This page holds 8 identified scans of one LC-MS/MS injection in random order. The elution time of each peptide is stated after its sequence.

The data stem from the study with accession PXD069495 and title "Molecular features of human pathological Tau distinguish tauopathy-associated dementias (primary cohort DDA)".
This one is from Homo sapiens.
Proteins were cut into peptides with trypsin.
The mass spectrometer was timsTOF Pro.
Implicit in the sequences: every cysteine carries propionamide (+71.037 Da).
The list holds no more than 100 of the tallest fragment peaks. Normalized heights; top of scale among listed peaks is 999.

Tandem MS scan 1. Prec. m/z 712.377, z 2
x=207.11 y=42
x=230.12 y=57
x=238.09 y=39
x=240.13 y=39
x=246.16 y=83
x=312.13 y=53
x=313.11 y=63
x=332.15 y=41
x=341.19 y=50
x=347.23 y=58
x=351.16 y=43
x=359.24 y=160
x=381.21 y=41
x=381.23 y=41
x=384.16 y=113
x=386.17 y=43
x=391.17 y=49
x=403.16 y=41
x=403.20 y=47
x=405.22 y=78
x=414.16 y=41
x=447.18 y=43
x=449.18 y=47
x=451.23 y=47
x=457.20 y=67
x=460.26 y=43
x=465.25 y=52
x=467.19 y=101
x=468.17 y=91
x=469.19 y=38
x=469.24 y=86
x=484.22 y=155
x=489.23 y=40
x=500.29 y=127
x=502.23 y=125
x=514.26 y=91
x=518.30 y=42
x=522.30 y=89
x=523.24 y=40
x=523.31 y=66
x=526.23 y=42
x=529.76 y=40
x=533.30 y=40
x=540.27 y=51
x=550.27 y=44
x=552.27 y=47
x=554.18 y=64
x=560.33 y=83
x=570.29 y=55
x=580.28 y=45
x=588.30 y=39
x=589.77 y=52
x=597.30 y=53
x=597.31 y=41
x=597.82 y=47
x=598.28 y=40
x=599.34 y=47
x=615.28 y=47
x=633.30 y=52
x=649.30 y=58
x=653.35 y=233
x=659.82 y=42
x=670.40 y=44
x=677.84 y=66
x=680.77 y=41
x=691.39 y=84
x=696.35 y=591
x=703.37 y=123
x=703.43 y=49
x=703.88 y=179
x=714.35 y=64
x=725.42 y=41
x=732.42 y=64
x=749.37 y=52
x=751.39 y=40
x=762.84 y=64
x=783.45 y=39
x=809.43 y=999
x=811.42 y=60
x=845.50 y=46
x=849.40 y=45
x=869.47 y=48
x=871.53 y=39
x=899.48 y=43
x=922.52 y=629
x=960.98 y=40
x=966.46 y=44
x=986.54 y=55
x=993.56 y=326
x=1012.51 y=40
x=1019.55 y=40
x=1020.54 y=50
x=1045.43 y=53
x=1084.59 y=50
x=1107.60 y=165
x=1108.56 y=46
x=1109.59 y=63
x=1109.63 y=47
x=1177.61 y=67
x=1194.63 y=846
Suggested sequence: TQSNAILCYIAR
P(correct): 99%
Fragment ions: 230.12 [b2], 246.16 [y2], 359.24 [y3], 405.22 [y6^2+], 414.16 [b4-NH3], 484.22 [b5-H2O], 502.23 [b5], 522.30 [y4], 597.30 [b6-H2O], 597.82 [y10^2+], 598.28 [b6-NH3], 653.35 [y11-NH3^2+], 696.35 [y5], 703.37 [parent-H2O^2+], 703.88 [parent-H2O^2+ 13C], 809.43 [y6], 922.52 [y7], 993.56 [y8], 1107.60 [y9], 1177.61 [y10-NH3], 1194.63 [y10]
RT (min): 63.9

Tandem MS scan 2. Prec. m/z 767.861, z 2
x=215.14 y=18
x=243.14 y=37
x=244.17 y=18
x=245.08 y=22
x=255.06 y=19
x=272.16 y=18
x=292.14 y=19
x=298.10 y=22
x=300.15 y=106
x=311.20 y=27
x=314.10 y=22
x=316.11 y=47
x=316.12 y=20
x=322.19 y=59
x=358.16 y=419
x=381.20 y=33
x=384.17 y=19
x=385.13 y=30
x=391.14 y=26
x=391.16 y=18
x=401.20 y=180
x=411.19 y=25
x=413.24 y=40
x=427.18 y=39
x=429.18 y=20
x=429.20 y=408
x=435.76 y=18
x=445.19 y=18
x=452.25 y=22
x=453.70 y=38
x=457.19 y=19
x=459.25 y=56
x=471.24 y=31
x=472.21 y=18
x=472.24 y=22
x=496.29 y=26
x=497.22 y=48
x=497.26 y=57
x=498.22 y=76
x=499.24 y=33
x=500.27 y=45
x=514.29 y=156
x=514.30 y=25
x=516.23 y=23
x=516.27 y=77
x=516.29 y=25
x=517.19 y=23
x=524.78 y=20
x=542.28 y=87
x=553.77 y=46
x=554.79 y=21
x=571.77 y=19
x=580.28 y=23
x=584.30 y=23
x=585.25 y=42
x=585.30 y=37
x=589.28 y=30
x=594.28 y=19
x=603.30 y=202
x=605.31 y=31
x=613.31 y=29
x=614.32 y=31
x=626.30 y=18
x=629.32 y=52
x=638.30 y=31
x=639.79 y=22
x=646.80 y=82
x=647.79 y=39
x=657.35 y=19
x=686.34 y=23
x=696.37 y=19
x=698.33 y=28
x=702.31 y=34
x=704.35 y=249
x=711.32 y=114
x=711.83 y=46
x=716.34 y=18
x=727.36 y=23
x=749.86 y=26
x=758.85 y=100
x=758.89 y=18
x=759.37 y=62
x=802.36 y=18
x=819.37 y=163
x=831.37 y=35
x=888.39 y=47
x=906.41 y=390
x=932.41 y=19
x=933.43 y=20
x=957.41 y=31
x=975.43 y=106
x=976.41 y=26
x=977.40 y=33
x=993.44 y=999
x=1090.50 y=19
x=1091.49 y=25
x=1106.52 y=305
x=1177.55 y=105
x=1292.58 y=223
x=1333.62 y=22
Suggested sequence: LEDALSSDTSGHFR
P(correct): 99%
Fragment ions: 215.14 [a2], 243.14 [b2], 272.16 [int(ALS)], 298.10 [int(EDA-H2O)], 300.15 [int(DAL)], 316.11 [int(EDA)], 322.19 [y2], 358.16 [b3], 401.20 [a4], 411.19 [b4-H2O], 429.20 [b4], 445.19 [y8-NH3^2+], 453.70 [y8^2+], 459.25 [y3], 497.22 [y9^2+], 499.24 [y4-NH3], 514.29 [a5], 516.27 [y4], 542.28 [b5], 553.77 [y10^2+], 580.28 [y11-H2O^2+], 585.30 [y5-H2O], 589.28 [y11^2+], 603.30 [y5], 629.32 [b6], 646.80 [y12^2+], 686.34 [y6-H2O], 698.33 [b7-H2O], 702.31 [y13-H2O^2+], 704.35 [y6], 711.32 [y13^2+], 716.34 [b7], 758.85 [parent-H2O^2+], 802.36 [y7-NH3], 819.37 [y7], 831.37 [b8], 888.39 [y8-H2O], 906.41 [y8], 932.41 [b9], 975.43 [y9-H2O], 976.41 [y9-NH3], 993.44 [y9], 1106.52 [y10], 1177.55 [y11], 1292.58 [y12]
RT (min): 36.5

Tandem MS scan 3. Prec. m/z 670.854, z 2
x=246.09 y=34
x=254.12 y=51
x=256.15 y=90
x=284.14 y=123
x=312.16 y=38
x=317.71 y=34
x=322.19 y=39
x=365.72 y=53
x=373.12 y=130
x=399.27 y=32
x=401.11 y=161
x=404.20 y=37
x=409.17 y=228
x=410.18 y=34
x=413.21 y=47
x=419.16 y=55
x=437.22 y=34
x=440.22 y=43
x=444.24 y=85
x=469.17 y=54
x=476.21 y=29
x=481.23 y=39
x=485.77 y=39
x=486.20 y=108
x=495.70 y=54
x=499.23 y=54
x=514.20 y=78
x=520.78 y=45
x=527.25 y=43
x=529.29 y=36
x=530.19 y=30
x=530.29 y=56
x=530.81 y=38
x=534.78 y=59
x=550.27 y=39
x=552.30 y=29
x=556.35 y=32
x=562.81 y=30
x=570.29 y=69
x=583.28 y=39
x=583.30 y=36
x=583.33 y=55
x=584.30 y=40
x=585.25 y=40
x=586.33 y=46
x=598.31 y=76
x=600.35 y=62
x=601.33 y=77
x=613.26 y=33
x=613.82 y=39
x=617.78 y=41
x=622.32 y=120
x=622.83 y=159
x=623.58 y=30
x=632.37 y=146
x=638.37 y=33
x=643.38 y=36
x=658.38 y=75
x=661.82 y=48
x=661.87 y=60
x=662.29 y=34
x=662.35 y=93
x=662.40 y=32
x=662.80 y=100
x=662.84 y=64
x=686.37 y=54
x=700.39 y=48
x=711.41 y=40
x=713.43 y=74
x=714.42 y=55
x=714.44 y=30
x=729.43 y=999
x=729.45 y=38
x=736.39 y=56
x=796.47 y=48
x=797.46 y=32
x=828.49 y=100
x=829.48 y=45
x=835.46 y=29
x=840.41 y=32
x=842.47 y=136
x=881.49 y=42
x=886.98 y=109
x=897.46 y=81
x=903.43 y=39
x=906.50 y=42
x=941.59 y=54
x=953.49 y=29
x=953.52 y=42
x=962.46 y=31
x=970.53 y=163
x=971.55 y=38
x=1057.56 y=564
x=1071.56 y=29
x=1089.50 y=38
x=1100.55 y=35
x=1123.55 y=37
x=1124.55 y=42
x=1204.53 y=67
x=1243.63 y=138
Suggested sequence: PWSQELRPEAK
P(correct): 99%
Fragment ions: 256.15 [a2], 284.14 [b2], 444.24 [y4], 481.23 [b4-H2O], 485.77 [y8^2+], 499.23 [b4], 529.29 [y9^2+], 583.33 [y5-NH3], 600.35 [y5], 613.82 [y10-NH3^2+], 622.32 [y10^2+], 622.83 [y10^2+ 13C], 662.35 [parent-NH3^2+], 713.43 [y6], 842.47 [y7], 897.46 [b7], 953.49 [y8-NH3], 970.53 [y8], 1057.56 [y9], 1123.55 [b9], 1124.55 [b9 13C], 1243.63 [y10]
RT (min): 51.8

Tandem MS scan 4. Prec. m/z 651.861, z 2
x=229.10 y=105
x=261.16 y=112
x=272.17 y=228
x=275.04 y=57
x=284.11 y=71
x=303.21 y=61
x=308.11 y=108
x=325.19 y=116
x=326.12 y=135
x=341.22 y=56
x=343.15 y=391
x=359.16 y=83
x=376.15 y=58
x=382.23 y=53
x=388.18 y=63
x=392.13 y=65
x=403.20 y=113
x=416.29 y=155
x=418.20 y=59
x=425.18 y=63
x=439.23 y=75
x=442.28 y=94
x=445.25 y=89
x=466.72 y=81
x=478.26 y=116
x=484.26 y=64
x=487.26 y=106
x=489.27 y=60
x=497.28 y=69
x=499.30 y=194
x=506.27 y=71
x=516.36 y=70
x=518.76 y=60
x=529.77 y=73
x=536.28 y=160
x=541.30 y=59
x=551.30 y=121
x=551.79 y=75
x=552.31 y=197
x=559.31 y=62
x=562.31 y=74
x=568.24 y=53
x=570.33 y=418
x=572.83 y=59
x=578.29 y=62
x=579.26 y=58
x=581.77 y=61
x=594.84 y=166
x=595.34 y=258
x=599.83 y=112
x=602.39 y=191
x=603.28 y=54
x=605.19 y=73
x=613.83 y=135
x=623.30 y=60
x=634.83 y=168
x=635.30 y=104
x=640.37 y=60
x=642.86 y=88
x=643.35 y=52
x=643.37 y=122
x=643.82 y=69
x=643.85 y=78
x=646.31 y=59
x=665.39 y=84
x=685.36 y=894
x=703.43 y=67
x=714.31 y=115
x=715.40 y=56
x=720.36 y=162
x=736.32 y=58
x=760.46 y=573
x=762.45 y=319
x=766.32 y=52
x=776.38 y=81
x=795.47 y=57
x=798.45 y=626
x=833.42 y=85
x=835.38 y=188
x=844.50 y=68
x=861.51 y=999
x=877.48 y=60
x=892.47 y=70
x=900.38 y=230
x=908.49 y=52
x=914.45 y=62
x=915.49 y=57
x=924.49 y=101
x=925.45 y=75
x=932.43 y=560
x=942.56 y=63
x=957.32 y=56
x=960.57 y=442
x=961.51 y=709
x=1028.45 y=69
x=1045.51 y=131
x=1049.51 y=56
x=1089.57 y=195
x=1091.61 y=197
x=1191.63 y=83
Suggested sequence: NPMVTGTSVLGVK
P(correct): 99%
Fragment ions: 303.21 [y3], 326.12 [b3-NH3], 343.15 [b3], 416.29 [y4], 425.18 [b4-NH3], 594.84 [y12^2+], 602.39 [y6], 642.86 [parent-H2O^2+], 643.35 [parent-NH3^2+], 643.85 [parent-NH3^2+ 13C], 703.43 [y7], 760.46 [y8], 861.51 [y9], 942.56 [y10-H2O], 960.57 [y10], 1091.61 [y11]
RT (min): 53.0

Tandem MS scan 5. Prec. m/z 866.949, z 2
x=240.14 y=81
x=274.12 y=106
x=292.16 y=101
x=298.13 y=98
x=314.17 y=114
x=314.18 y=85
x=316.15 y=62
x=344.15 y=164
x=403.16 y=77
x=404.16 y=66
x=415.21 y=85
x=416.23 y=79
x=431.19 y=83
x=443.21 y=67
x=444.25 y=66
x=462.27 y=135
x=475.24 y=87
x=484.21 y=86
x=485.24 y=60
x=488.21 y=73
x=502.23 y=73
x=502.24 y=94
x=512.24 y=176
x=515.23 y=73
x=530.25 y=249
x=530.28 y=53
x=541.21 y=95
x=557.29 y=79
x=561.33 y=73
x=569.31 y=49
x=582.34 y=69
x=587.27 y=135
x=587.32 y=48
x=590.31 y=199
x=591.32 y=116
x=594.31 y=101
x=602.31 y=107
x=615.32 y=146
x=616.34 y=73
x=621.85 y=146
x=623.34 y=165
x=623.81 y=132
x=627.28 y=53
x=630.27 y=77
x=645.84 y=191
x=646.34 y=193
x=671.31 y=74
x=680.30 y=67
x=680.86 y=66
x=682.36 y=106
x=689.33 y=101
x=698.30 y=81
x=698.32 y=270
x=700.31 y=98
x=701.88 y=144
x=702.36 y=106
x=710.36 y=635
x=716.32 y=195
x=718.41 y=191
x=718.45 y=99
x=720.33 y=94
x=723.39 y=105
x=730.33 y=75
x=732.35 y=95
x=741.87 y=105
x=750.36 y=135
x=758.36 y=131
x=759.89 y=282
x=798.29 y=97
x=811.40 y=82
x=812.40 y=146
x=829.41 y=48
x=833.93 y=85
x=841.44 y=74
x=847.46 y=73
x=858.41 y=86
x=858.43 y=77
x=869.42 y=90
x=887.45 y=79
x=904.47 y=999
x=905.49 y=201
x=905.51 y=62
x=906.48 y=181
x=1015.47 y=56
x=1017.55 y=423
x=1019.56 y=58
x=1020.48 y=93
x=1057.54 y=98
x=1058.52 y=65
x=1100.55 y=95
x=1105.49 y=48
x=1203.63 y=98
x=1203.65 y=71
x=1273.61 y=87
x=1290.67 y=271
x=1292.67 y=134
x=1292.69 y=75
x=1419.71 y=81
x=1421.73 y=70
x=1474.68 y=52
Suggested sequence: DVVESWIGEKENSLK
P(correct): 99%
Fragment ions: 274.12 [int(SW)], 314.17 [b3], 316.15 [int(VES)], 403.16 [int(ESW)], 443.21 [b4], 444.25 [y4-NH3], 502.23 [int(VESW)], 530.25 [b5], 590.31 [y5], 602.31 [y10^2+], 645.84 [y11^2+], 646.34 [y11^2+ 13C], 698.32 [b6-H2O], 710.36 [y12^2+], 716.32 [b6], 718.41 [y6], 759.89 [y13^2+], 811.40 [b7-H2O], 829.41 [b7], 858.43 [parent-NH3^2+], 887.45 [y8-NH3], 904.47 [y8], 1015.47 [b9], 1017.55 [y9], 1203.65 [y10], 1290.67 [y11], 1419.71 [y12]
RT (min): 61.6

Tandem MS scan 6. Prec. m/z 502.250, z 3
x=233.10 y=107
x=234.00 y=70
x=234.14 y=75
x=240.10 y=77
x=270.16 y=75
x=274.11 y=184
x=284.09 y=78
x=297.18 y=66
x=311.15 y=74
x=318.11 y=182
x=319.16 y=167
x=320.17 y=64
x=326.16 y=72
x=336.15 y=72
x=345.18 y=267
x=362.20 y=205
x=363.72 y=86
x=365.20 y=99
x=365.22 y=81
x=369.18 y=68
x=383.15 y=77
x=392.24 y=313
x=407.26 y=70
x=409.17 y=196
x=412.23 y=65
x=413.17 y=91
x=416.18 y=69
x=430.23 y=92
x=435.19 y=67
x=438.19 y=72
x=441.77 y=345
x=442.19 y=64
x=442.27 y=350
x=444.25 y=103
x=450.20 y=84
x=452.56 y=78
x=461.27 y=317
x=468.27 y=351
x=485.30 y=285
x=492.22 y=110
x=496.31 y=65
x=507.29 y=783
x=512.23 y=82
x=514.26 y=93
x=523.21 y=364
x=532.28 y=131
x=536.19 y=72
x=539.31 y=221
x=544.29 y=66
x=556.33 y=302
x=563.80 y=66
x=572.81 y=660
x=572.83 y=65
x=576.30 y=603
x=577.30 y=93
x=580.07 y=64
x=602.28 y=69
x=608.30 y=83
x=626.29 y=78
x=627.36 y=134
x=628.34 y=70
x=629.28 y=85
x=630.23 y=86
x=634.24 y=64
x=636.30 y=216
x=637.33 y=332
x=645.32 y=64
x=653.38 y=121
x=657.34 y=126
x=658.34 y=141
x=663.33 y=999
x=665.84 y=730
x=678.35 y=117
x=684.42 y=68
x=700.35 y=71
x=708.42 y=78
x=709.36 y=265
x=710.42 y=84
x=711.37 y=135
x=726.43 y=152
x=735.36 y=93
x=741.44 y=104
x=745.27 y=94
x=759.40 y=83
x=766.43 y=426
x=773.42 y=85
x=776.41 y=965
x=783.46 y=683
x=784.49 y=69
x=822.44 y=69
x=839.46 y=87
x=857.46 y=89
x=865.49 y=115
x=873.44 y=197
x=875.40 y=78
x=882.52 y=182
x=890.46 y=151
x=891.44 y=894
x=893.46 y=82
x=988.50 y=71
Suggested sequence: SSGEMMVGGLAPGRR
P(correct): 99%
Fragment ions: 270.16 [y5-NH3^2+], 274.11 [int(SGE)], 318.11 [int(GEM)], 363.72 [y7^2+], 392.24 [y8^2+], 441.77 [y9^2+], 442.27 [y9^2+ 13C], 468.27 [y4-NH3], 485.30 [y4], 507.29 [y10^2+], 539.31 [y5-NH3], 556.33 [y5], 572.81 [y11^2+], 637.33 [y12^2+], 665.84 [y13^2+], 700.35 [y14-H2O^2+], 709.36 [y14^2+], 726.43 [y7], 766.43 [y8-NH3], 783.46 [y8], 865.49 [y9-NH3], 882.52 [y9]
RT (min): 36.5

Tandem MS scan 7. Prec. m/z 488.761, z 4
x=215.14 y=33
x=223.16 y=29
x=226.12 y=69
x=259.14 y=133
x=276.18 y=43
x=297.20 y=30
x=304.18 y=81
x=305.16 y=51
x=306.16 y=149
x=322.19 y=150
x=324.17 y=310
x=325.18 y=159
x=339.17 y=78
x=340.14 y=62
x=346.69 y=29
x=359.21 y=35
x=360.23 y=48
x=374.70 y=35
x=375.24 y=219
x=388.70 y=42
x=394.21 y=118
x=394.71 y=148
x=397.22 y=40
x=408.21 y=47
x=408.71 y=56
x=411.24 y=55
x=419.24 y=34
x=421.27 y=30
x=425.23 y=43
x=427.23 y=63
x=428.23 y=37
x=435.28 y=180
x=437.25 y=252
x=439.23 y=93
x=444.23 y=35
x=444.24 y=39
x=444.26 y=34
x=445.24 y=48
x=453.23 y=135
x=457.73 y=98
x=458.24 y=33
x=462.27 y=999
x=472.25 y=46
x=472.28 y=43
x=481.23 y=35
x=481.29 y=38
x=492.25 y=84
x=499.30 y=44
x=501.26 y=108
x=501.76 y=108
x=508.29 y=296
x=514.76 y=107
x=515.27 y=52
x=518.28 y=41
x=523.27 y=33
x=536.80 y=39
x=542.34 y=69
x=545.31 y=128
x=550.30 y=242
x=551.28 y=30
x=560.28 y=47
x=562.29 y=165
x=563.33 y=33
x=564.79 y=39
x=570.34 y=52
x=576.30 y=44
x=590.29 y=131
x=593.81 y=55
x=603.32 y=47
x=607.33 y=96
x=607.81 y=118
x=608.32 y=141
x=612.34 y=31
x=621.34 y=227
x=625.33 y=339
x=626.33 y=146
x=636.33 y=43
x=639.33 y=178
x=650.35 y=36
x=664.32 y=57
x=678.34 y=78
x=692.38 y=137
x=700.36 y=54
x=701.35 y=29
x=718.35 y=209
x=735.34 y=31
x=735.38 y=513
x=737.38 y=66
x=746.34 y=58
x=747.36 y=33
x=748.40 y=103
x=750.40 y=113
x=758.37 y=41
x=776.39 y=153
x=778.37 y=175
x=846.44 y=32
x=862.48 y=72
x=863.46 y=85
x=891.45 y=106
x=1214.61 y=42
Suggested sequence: SVHIAMHPQVNIYSVTR
P(correct): 99%
Fragment ions: 259.14 [y2-NH3], 306.16 [b3-H2O], 322.19 [int(HIA)], 324.17 [b3], 340.14 [int(AMH)], 375.24 [y3], 388.70 [b7^2+], 419.24 [b4-H2O], 437.25 [b4], 444.26 [y4-H2O], 445.24 [y4-NH3], 453.23 [int(HIAM)], 462.27 [y4], 492.25 [b9-H2O^2+], 501.26 [b9^2+], 501.76 [b9^2+ 13C], 508.29 [b5], 607.33 [y5-H2O], 607.81 [b11^2+], 608.32 [y5-NH3], 625.33 [y5], 639.33 [b6], 737.38 [b13-NH3^2+], 758.37 [b7-H2O], 776.39 [b7], 1214.61 [b11]
RT (min): 52.1

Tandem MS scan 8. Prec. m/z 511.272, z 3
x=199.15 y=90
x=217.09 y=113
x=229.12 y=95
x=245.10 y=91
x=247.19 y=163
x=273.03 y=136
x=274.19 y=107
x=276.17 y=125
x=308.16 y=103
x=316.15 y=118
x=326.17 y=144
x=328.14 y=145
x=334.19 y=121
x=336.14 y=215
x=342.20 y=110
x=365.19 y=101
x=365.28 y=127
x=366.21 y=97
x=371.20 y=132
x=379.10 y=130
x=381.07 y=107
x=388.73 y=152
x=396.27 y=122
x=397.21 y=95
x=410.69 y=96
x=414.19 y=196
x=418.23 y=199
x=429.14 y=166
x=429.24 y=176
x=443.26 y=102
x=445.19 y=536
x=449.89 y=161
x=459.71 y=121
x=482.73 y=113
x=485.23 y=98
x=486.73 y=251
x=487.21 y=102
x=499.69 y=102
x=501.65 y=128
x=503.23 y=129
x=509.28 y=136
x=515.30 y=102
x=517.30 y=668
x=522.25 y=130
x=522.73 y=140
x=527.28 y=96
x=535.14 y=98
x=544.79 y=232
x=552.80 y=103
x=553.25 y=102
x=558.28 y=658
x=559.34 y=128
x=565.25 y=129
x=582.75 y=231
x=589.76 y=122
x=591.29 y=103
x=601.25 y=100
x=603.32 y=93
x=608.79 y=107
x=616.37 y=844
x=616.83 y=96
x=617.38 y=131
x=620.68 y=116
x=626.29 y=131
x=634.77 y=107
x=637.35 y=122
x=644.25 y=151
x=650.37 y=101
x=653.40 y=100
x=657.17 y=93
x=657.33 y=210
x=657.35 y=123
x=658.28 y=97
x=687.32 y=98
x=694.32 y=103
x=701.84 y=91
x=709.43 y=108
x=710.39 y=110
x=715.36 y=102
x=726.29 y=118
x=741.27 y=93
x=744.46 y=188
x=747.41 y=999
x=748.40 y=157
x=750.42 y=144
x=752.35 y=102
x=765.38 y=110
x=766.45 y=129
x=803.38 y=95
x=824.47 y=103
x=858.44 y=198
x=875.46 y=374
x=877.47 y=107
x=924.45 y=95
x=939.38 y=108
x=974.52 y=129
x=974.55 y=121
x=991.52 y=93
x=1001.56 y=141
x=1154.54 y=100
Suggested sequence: SEVELVQMVVDGVK
P(correct): 99%
Fragment ions: 217.09 [b2], 316.15 [b3], 418.23 [y4], 429.24 [y8-H2O^2+], 445.19 [b4], 517.30 [y5], 558.28 [b5], 616.37 [y6], 657.35 [b6], 747.41 [y7], 858.44 [y8-NH3], 875.46 [y8], 974.52 [y9]
RT (min): 87.4